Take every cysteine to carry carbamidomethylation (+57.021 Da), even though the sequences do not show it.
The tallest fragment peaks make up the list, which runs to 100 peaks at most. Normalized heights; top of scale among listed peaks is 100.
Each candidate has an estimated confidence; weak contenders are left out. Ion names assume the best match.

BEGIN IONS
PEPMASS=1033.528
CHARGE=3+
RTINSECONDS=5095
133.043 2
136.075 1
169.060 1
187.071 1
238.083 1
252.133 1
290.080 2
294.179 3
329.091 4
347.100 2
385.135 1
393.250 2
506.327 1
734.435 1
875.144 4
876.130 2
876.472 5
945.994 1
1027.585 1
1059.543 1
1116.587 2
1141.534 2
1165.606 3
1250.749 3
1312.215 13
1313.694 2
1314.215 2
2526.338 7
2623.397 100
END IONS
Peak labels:
1250.749 → y11+
1059.543 → y19++
1165.606 → y21++ +VL
2526.338 → y23+ +PV
2623.397 → y24+ +P
1312.215 → y24++
187.071 → b2+ +(+42.01)-GS
347.100 → b3+ +C
169.060 → b2-H2O+
329.091 → b3-H2O+
290.080 → CE internal
294.179 → PPV internal
393.250 → PPVV internal
506.327 → PPVVL internal
133.043 → Imm-C(cam)
136.075 → Imm-Y
Putative IDs:
1) (+42.01)-GSCEPPVVLEVSYCGTAPEDRPILLLGK: unlikely
Measured neutral mass: 3097.562 Da

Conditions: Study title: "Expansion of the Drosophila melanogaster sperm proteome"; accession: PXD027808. The sample was sourced from Drosophila melanogaster. Recorded for this sample: strain: w1118; material: sperm from seminal vesicles; time: 7 days old; medium: cornmeal medium. Digestion of the proteins employed trypsin. Measurements were performed with Q Exactive as the instrument.